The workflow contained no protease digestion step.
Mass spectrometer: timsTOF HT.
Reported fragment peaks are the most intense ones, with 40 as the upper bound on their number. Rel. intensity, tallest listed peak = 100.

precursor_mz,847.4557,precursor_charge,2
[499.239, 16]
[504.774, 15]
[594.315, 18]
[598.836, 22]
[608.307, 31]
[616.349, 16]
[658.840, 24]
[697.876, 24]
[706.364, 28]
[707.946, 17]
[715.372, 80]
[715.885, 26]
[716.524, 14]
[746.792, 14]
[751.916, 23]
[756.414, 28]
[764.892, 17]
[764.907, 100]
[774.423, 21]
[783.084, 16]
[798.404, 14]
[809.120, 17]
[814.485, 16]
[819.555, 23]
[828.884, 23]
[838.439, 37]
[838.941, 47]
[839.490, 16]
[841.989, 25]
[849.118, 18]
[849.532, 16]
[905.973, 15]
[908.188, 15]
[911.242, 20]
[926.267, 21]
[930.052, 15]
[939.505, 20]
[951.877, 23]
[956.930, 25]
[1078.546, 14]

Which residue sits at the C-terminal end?
It is phenylalanine (F).

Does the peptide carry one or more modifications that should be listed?
Yes, the peptide bears acetylation on the N-terminus.

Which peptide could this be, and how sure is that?
[Acetyl]-VEEVQKHSVHTLVF
Match probability: 99%
Other contenders: n/a

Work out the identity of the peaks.
mz,ion
499.239,b_4
608.307,b_10^2
616.349,y_5
658.840,b_11^2
706.364,b_12-H2O^2
715.372,b_12^2
764.907,b_13^2
838.439,precursor-H2O^2
838.941,precursor-NH3^2
939.505,y_8
1078.546,b_9

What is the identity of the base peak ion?
The signal at m/z 764.907 corresponds to b_13^2, namely the first 13 residues (VEEVQKHSVHTLV), charge 2+.